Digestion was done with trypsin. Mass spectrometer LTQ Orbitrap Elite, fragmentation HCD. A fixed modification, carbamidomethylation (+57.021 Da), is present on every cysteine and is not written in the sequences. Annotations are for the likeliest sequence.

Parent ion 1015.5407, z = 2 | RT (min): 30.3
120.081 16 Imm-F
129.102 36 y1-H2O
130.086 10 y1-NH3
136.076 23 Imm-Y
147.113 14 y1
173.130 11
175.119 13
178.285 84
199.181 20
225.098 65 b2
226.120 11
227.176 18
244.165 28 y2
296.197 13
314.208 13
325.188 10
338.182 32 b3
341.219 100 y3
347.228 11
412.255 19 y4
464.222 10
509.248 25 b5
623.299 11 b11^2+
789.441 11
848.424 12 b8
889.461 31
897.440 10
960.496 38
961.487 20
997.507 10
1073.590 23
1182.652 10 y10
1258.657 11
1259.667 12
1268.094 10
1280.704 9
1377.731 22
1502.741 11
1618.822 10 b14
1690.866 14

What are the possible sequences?
SHLGNPELSFYLFIAPPK
Probability correct: 99%

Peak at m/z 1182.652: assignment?
At m/z 1182.652 the ion is y10, which denotes the last 10 residues (SFYLFIAPPK), charge 1+.